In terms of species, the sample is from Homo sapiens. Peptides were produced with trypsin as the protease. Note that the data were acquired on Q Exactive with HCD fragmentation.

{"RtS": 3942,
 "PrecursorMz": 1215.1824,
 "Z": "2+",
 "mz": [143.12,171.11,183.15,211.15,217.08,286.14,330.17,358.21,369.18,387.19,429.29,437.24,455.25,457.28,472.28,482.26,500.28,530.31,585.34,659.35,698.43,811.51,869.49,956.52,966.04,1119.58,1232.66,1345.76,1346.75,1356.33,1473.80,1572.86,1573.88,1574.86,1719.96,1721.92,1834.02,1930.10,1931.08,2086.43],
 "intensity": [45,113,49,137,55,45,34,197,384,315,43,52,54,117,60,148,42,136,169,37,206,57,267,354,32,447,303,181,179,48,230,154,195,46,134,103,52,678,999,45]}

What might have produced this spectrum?
1) GLN[Deamidated]TIPLFVQLLYSPIENIQR: near certain

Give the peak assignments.
530.31 y4
659.35 y5
869.49 y7
956.52 y8
1119.58 y9
1232.66 y10
1345.76 y11
1473.80 y12
1572.86 y13
1719.96 y14
1930.10 y16
171.11 b2
286.14 b3
387.19 b4
500.28 b5
369.18 b4-H2O
482.26 b5-H2O
143.12 a2
472.28 a5
183.15 internal IP-CO
211.15 internal IP
217.08 internal N[Deamidated]T
330.17 internal LN[Deamidated]T
358.21 internal PLF
457.28 internal PLFV
585.34 internal PLFVQ
698.43 internal PLFVQL

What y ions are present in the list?
y4, y5, y7, y8, y9, y10, y11, y12, y13, y14 and y16.